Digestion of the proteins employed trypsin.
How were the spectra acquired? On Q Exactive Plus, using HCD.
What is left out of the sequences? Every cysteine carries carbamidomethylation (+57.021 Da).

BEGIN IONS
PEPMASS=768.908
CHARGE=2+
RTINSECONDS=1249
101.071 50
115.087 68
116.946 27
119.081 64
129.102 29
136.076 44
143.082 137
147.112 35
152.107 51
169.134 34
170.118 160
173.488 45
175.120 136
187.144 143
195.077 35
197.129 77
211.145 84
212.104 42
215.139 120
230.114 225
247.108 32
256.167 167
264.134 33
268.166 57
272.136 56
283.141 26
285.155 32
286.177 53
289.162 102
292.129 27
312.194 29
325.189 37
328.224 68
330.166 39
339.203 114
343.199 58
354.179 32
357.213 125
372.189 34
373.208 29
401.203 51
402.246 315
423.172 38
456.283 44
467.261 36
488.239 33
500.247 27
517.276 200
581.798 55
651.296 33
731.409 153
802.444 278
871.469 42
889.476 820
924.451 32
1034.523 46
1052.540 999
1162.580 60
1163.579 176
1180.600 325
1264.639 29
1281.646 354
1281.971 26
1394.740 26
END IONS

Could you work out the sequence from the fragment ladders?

The precursor m/z of 768.908 at charge 2+ translates to a neutral mass of 1535.801 Da.

With water plus a proton (19.018) as the starting point, the y ladder from the C-terminus reads:
y1 175.120: +156.102 = R
y2 289.162: +114.042 = N
y3 402.246: +113.084 = L/I
y4 517.276: +115.030 = D
y? 731.409: +214.133 = tentatively L/I + T, order unknown
y? 802.444: +71.035 = A
y? 889.476: +87.032 = S
y? 1052.540: +163.064 = Y
y? 1180.600: +128.060 = Q
y? 1281.646: +101.046 = T
y? 1394.740: +113.094 = L/I
Remaining mass between the last y ion and MH+: 142.07 = tentatively A + A

Stepping through the b ions from the N-terminus, beginning from a proton (1.007):
b2 143.082: +142.075 = tentatively A + A
b3 256.167: +113.085 = L/I
b4 357.213: +101.046 = T

The steps fix [142.075 Da]LTQYSA[214.133 Da]DLNR, where a mass stands for residues that they leave open. Leu and Ile weigh the same, so both are written L.

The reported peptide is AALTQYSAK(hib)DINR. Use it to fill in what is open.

AA accounts for the 142.075 gap (calc. 142.074).
K(hib) accounts for the 214.133 gap (calc. 214.132).
Its calculated mass is 1535.794 Da, and the precursor gives 1535.801.

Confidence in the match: 90%
Annotated peaks:
101.071 Q immonium
115.087 a2
136.076 Y immonium
143.082 b2
175.120 y1
187.144 int(LT-CO)
197.129 int(LT-H2O)
212.104 int(TQ-H2O)
215.139 int(LT)
230.114 int(TQ)
256.167 b3
264.134 int(QY-CO)
272.136 y2-NH3
286.177 int(AK(hib))
289.162 y2
292.129 int(QY)
325.189 int(LTQ-H2O)
330.166 int(K(hib)D)
339.203 b4-H2O
343.199 int(LTQ)
357.213 b4
373.208 int(SAK(hib))
401.203 int(AK(hib)D)
402.246 y3
467.261 b5-H2O
488.239 int(SAK(hib)D)
500.247 y4-NH3
517.276 y4
581.798 y9-H2O²⁺
731.409 y5
802.444 y6
871.469 y7-H2O
889.476 y7
1034.523 y8-H2O
1052.540 y8
1162.580 y9-H2O
1163.579 y9-NH3
1180.600 y9
1281.646 y10
1394.740 y11